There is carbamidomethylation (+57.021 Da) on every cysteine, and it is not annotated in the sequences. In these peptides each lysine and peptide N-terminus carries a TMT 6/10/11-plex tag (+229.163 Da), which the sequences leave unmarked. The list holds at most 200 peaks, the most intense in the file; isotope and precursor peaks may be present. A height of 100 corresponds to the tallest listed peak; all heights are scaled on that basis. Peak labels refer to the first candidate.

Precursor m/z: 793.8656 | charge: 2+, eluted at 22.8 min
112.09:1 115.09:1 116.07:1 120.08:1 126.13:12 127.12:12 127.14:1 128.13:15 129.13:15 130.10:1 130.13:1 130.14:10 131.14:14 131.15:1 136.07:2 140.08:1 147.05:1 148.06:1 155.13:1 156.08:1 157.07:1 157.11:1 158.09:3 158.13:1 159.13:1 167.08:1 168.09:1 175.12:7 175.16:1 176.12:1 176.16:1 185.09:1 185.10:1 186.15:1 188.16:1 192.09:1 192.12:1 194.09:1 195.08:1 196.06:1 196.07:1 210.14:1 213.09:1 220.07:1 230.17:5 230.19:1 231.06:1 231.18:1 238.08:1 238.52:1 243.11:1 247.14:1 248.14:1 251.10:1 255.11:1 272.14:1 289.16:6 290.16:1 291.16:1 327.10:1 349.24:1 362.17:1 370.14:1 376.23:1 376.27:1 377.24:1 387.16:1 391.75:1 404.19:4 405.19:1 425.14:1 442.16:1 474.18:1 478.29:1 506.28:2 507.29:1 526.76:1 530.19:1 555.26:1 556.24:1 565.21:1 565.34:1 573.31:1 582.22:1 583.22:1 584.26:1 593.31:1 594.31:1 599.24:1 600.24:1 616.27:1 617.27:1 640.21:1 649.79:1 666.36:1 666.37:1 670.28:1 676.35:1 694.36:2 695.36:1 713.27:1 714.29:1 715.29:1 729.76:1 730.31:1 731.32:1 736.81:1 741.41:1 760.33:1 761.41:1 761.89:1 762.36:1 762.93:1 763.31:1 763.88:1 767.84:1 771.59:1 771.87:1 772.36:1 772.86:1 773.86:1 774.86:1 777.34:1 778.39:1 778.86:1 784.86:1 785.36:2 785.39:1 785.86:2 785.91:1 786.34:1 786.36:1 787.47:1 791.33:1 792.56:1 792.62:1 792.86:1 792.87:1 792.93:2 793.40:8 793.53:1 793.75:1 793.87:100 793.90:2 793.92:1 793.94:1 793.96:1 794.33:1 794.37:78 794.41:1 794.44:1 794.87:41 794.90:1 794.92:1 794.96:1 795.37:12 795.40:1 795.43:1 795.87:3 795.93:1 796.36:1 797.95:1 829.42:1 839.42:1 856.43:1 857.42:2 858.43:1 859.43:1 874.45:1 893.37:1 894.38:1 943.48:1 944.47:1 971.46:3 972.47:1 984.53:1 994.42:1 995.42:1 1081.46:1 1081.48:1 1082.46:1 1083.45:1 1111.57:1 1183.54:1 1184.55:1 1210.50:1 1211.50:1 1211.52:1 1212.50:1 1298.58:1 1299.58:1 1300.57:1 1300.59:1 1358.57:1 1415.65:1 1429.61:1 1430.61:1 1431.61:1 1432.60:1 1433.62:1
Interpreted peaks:
175.12 → y1+ +R
289.16 → y2+ +N
404.19 → y3+ +D
616.27 → y5+ +PD
730.31 → y6+ +N
893.37 → y7+ +Y
994.42 → y8+ +T
1081.46 → y9+ +S
1210.50 → y10+ +E
377.24 → b1+ +F
506.28 → b2+ +E
593.31 → b3+ +S
694.36 → b4+ +T
857.42 → b5+ +Y
971.46 → b6+ +N
1183.54 → b8+ +PD
1298.58 → b9+ +D
157.11 → y1-H2O+
158.09 → y1-NH3+
272.14 → y2-NH3+
387.16 → y3-NH3+
599.24 → y5-NH3+
713.27 → y6-NH3+
676.35 → b4-H2O+
839.42 → b5-H2O+
349.24 → a1+
478.29 → a2+
666.36 → a4+
829.42 → a5+
784.86 → precursor-H2O++
785.36 → precursor-NH3++
793.87 → precursor++
185.09 → int(PD-CO)
213.09 → int(PD)
231.06 → int(DD)
442.16 → int(NPDD)
112.09 → R-NH3 immonium
120.08 → F immonium
136.07 → Y immonium
230.17 → whole tag
126.13 → reporter
127.12 → reporter
127.14 → reporter
128.13 → reporter
129.13 → reporter
130.13 → reporter
130.14 → reporter
131.14 → reporter
131.15 → reporter
176.12 → y1+ iso1
231.18 → whole tag iso1
405.19 → y3+ iso1
507.29 → b2+ iso1
594.31 → b3+ iso1
600.24 → y5-NH3+ iso1
617.27 → y5+ iso1
695.36 → b4+ iso1
731.32 → y6+ iso1
785.86 → precursor-NH3++ iso1
786.36 → precursor-NH3++ iso2
858.43 → b5+ iso1
859.43 → b5+ iso2
972.47 → b6+ iso1
995.42 → y8+ iso1
1082.46 → y9+ iso1
1083.45 → y9+ iso2
1184.55 → b8+ iso1
1211.50 → y10+ iso1
1212.50 → y10+ iso2
1299.58 → b9+ iso1
1300.59 → b9+ iso2
Interpretation: FESTYNPDDNR
Confidence in the match: 0.99
Modifications: only the fixed ones
Theoretical neutral mass: 1585.7212 Da
Precursor mass error: -2.8 ppm
Matched intensity: 57%
Precursor neutral mass: 1585.717 Da
Residues whose order the peaks leave open: P7-D8

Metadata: The sample: organism: Haematococcus pluvialis; material: extracellular vesicles from culture medium; treatment: high light (350 µmol/m2/s) and sodium acetate (45 mM) stress; extract: exosome protein extraction kit, tryptic peptides; method: TMT labelling, HPLC fractionation, LC-MS/MS. For digestion, trypsin was used.